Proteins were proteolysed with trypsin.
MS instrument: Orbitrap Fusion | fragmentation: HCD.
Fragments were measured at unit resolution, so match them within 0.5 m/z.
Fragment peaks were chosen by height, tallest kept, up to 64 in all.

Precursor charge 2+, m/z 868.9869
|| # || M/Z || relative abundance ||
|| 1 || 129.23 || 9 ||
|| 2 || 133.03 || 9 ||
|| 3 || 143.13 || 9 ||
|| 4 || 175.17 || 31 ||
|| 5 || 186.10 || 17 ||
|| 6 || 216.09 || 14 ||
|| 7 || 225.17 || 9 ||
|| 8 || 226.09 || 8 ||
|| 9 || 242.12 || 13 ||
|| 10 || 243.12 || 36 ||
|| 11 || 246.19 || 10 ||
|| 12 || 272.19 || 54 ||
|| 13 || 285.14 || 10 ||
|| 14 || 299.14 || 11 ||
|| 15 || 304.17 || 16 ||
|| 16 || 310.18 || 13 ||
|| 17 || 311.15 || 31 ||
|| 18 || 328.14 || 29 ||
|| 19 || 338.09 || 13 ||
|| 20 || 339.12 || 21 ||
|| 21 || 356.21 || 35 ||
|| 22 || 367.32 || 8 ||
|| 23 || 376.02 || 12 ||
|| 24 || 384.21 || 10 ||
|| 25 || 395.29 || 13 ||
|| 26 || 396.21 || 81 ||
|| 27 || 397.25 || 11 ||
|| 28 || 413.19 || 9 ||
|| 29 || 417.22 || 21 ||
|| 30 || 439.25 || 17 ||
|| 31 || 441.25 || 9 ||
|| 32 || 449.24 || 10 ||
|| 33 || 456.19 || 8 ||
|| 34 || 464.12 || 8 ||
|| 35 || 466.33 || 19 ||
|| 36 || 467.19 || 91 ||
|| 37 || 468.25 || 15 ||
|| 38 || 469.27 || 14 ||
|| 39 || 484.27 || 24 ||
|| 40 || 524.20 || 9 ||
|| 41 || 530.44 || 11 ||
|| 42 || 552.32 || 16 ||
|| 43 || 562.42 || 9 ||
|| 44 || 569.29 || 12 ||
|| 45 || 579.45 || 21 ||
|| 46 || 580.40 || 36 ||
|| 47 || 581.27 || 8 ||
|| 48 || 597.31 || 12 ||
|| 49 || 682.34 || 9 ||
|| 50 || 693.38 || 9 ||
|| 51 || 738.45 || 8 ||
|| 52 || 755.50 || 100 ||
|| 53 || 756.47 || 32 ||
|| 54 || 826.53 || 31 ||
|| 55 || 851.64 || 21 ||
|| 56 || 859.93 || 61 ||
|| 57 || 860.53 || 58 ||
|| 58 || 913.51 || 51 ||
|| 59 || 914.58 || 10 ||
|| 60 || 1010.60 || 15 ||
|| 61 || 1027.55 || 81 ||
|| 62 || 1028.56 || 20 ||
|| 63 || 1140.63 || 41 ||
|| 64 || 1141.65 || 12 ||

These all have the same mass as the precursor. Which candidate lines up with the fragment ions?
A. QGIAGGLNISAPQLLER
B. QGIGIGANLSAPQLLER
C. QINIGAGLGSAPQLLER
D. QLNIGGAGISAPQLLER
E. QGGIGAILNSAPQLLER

E. Count the b and y ions that match: 12 for A, 13 for B, 12 for C, 10 for D and 15 for E.

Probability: 99%
Assignments: 175.17 = y1 | 304.17 = y2 | 417.22 = y3 | 530.44 = y4 | 755.50 = y6 | 826.53 = y7 | 913.51 = y8 | 1027.55 = y9 | 1140.63 = y10 | 186.10 = b2 | 243.12 = b3 | 356.21 = b4 | 413.19 = b5 | 484.27 = b6 | 597.31 = b7 | 738.45 = y6-NH3 | 225.17 = b3-H2O | 339.12 = b4-NH3 | 395.29 = b5-H2O | 396.21 = b5-NH3 | 466.33 = b6-H2O | 467.19 = b6-NH3 | 580.40 = b7-NH3 | 693.38 = b8-NH3 | 328.14 = a4 | 456.19 = a6 | 569.29 = a7 | 859.93 = precursor-H2O(2+) | 397.25 = b5-NH3+i | 468.25 = b6-NH3+i | 581.27 = b7-NH3+i | 756.47 = y6+i | 914.58 = y8+i | 1028.56 = y9+i | 1141.65 = y10+i